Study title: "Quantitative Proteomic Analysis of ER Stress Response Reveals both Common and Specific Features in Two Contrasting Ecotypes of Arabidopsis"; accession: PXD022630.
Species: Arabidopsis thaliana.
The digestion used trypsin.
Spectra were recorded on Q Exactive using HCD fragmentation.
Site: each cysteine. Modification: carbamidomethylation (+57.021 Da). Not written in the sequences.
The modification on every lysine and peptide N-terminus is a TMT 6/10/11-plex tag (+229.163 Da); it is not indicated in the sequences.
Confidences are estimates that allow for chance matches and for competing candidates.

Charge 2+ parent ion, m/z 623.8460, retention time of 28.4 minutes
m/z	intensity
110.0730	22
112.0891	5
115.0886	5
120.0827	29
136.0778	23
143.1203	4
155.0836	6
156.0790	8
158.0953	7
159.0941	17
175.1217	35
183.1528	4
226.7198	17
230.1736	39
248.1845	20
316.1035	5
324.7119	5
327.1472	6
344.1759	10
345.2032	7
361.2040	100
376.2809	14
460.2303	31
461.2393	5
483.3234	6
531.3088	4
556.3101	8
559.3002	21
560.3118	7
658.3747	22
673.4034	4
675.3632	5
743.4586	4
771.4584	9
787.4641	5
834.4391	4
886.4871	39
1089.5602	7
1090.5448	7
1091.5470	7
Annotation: 175.12 is y1+ +R; 361.20 is y2+ +W; 787.46 is y6+; 345.20 is b1+ +D; 460.23 is b2+ +D; 559.30 is b3+ +V; 658.37 is b4+ +V; 771.46 is b5+ +L; 886.49 is b6+ +D; 158.10 is y1-NH3+; 344.18 is y2-NH3+; 531.31 is a3+; 743.46 is a5+; 112.09 is immonium R-NH3; 159.09 is immonium W; 230.17 is cleaved tag; 461.24 is b2+ 13C; 560.31 is b3+ 13C
Peptide call: DDVVLDWR
Match probability: 99%
Also possible: n/a
Chemical formula: C53[13C]4H88N13[15N]O17
Calculated mass: 1245.6556 Da
Mass error: +17.5 ppm
Intensity explained: 63%
Bond coverage: 7 of 7